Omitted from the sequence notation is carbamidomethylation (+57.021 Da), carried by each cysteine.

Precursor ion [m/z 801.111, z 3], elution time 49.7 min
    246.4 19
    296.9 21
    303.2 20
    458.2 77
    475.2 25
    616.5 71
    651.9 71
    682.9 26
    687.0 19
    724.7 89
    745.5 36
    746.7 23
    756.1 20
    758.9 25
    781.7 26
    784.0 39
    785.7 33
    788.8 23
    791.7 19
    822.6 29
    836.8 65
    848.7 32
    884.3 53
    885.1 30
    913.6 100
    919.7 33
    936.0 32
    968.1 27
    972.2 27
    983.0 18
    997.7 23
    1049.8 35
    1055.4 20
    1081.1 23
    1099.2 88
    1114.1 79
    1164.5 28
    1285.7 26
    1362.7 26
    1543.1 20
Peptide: TATIALTNVTLPYALEIANQGAR
How sure: 90%
Modified residues: none | Chemical formula: C106H177N29O34 | Monoisotopic mass: 2400.3013 Da | Matched intensity: 44% | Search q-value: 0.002 | Taxon: Trichococcus patagoniensis | Residues the ladder does not order: T1-A5, L6-V9, T10-L11, P12-E16, A18-Q20, G21-A22
Fragment ions: y3 at 303.2 | b5 at 458.2 | y6 at 616.5 | y12++ at 651.9 | y14++ at 758.9 | b16++ at 836.8 | b17-H2O++ at 884.3 | b18-H2O++ at 919.7 | y18++ at 972.2 | b20++ at 1049.8 | y20-H2O++ at 1055.4 | b11 at 1099.2 | b22++ at 1114.1

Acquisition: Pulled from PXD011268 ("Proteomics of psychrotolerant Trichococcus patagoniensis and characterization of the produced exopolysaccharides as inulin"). Organism of origin: Trichococcus patagoniensis. Protease for the digest: trypsin. Instrument = LTQ Orbitrap; fragmentation = CID. Low-resolution MS/MS; allow 0.5 m/z on fragment masses.